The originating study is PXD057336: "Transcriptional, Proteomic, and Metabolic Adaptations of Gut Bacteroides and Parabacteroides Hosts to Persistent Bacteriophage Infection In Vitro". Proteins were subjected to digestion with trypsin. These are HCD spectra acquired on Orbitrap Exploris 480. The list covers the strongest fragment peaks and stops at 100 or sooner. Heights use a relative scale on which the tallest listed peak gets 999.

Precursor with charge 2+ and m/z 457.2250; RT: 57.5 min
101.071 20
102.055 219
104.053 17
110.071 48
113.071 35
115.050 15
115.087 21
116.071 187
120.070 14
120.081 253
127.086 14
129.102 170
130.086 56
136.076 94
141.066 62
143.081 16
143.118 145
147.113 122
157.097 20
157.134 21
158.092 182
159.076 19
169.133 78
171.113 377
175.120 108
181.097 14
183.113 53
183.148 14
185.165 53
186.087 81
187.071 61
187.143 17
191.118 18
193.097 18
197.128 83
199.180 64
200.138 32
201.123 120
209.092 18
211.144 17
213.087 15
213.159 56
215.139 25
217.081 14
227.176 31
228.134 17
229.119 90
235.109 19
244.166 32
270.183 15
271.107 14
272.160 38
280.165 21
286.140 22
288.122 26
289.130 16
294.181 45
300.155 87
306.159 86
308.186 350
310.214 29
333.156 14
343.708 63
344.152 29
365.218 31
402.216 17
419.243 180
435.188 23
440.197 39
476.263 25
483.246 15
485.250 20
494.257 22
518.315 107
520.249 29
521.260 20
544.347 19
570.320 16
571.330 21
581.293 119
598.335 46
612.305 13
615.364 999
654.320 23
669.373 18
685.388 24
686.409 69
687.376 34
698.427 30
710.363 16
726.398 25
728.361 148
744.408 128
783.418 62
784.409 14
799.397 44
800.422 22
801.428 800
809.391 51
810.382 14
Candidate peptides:
* NAFSEAFK | 99%
Modifications: none; Chemical formula: C42H60N10O13; Mass error: +1.4 ppm; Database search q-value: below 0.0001; Residues whose order the peaks leave open: none
Fragment assignments:
102.055: immonium E
120.081: immonium F
129.102: y(1)-18
130.086: y(1)-17
147.113: y(1)
158.092: a(2)
186.087: b(2)
294.181: y(2)
333.156: b(3)
365.218: y(3)
494.257: y(4)
581.293: y(5)
728.361: y(6)
799.397: y(7)
Likely co-fragmented peptide: IGEPVLMR (2+, m/z 457.76): b(2) 171.113, y(1) 175.120, b(3) 300.155, y(2) 306.159, y(3) 419.243, y(4) 518.315, y(5) 615.364, y(6) 744.408, y(7) 801.428